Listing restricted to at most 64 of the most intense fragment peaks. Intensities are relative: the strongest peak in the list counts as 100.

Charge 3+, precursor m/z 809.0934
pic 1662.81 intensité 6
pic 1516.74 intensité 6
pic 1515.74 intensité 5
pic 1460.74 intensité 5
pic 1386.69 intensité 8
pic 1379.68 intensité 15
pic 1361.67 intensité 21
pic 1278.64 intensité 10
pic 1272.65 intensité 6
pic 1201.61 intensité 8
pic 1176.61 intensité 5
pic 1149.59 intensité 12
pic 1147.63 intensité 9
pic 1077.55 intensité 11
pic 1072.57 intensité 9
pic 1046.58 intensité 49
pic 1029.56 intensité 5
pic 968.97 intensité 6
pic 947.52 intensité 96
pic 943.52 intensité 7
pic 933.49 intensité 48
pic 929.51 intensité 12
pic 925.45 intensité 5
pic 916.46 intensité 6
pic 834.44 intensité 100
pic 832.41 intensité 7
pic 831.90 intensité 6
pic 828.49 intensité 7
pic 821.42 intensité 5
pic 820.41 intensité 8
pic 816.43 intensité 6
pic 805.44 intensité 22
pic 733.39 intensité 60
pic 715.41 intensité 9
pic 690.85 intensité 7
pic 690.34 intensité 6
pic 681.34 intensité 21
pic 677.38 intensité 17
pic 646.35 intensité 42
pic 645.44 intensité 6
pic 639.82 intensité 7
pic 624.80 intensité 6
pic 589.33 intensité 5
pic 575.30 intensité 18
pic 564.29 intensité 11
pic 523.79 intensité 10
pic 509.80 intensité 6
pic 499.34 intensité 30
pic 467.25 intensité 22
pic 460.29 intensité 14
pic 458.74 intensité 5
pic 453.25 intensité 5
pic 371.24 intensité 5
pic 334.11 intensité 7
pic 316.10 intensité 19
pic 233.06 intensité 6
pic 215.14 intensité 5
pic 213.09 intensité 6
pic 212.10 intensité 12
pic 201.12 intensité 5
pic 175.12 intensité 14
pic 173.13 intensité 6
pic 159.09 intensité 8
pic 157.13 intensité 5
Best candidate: IAQNHIQQICETVLTSGETLAR (prob. 99%)
Mods: none; Chemical formula: C102H173N31O35S; Calculated mass: 2424.2431 Da; Error: +6.3 ppm; Share of listed intensity explained: 78%; Bond coverage: 15 of 21; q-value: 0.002; Protein's organism: Zalophus californianus; Observed mass: 2424.258 Da; Order taken from the database: I1-H5, T19-A21
Peak labels: a2+ (157.13); internal TV-CO (173.13); y1+ (175.12); internal TV (201.12); internal LT (215.14); internal CE (233.06); internal CET-H2O (316.10); internal CET (334.11); b8-NH3++ (458.74); y4+ (460.29); b8++ (467.25); b9++ (523.79); b5+ (564.29); b10++ (575.30); y5+ (589.33); b11++ (639.82); y6+ (646.35); b6+ (677.38); b12-H2O++ (681.34); b12++ (690.34); b12++ isotope (690.85); y7+ (733.39); b7+ (805.44); y8-H2O+ (816.43); y8+ (834.44); b8-NH3+ (916.46); y9-H2O+ (929.51); b8+ (933.49); y9+ (947.52); b9-NH3+ (1029.56); b9+ (1046.58); y11+ (1147.63); b10+ (1149.59); b11+ (1278.64); b12-H2O+ (1361.67); b12+ (1379.68); b13-H2O+ (1460.74)

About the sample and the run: Organism of origin: Zalophus californianus. The peptides result from digestion with trypsin. Instrument | Orbitrap Fusion Lumos.